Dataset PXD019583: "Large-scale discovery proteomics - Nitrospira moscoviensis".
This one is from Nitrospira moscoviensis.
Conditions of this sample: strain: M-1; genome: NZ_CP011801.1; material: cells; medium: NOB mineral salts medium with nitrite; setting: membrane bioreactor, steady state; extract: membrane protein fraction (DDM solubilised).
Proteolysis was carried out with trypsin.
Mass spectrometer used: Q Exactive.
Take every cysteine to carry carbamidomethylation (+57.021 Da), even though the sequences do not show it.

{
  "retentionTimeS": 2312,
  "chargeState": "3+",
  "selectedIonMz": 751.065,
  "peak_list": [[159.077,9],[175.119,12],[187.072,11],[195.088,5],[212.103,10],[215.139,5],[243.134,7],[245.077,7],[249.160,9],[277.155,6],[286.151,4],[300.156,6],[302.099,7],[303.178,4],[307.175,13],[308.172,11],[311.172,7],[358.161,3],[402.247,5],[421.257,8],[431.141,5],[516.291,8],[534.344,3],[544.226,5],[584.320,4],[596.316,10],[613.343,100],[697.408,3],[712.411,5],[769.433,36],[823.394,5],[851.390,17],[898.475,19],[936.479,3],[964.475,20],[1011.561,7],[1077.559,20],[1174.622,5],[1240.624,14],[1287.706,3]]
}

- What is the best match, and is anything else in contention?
  DADELIGHILYLEGVPNVQR, 0.99

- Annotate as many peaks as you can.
  175.119 y1 +R
303.178 y2 +Q
402.247 y3 +V
516.291 y4 +N
613.343 y5 +P
307.175 y5 2+
712.411 y6 +V
769.433 y7 +G
898.475 y8 +E
1011.561 y9 +L
1174.622 y10 +Y
1287.706 y11 +L
187.072 b2 +DA
302.099 b3 +D
431.141 b4 +E
544.226 b5 +L
851.390 b8 +IGH
964.475 b9 +I
1077.559 b10 +L
1240.624 b11 +Y
286.151 y2-NH3
596.316 y5-NH3
159.077 a2
823.394 a8
936.479 a9
195.088 int(GH)
212.103 int(PN)
215.139 int(EL-CO)
243.134 int(EL)
245.077 int(DE)
249.160 int(LY-CO)
277.155 int(LY)
300.156 int(LEG)
308.172 int(IGH)
311.172 int(VPN)
358.161 int(DEL)
421.257 int(LIGH)

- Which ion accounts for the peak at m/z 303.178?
  m/z 303.178 represents y2, namely the last 2 residues (QR), charge 1+.

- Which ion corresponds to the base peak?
  m/z 613.343 is y5: the last 5 residues (PNVQR), charge 1+.

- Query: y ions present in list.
  y1, y2, y3, y4, y5, y6, y7, y8, y9, y10 and y11.

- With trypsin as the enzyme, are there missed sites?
  None were missed.